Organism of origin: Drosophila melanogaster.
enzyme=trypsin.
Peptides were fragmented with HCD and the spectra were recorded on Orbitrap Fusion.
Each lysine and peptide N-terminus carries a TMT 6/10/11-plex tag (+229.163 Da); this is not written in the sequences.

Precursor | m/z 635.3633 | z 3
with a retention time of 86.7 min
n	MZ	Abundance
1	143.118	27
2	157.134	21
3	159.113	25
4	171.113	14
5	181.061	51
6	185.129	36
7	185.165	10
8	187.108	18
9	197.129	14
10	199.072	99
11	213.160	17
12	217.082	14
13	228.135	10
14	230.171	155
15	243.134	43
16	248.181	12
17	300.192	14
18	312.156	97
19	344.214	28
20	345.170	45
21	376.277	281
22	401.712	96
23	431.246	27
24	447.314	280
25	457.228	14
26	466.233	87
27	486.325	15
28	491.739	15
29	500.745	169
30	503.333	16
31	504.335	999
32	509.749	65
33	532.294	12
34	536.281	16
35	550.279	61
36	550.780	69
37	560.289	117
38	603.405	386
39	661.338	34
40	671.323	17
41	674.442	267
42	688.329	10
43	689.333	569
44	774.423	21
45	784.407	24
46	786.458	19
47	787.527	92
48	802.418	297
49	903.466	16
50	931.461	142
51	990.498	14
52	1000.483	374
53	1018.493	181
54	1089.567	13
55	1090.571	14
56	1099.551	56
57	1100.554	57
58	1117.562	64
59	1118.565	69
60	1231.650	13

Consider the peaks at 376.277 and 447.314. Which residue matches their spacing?
The distance between the peaks is 71.037, which fits the residue mass of alanine (A), 71.037.

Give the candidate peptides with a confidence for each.
NSEELESVLAVGAK (prob. 99%)

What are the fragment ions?
504.335 → y3
689.333 → b4
603.405 → y4
1000.483 → b7-H2O
802.418 → b5
376.277 → y1
447.314 → y2
674.442 → y5
1018.493 → b7
230.171 → cleaved tag
931.461 → b6
560.289 → b3
199.072 → int(SE-H2O)
787.527 → y6
1118.565 → b8 isotope
1117.562 → b8
1100.554 → b8-H2O isotope
1099.551 → b8-H2O
243.134 → int(EL)
185.129 → int(LA)
661.338 → a4
344.214 → b1
143.118 → int(AV-CO)
431.246 → b2
159.113 → int(SV-CO)
784.407 → b5-H2O
774.423 → a5
157.134 → int(LA-CO)
187.108 → int(SV)
671.323 → b4-H2O
213.160 → int(VL)
903.466 → a6
486.325 → y3-H2O
990.498 → a7
1090.571 → a8 isotope
217.082 → int(SE)
171.113 → int(AV)
300.192 → int(SVL)
1089.567 → a8
532.294 → a3
185.165 → int(VL-CO)
228.135 → int(AVG)

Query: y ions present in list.
y1, y2, y3, y4, y5 and y6.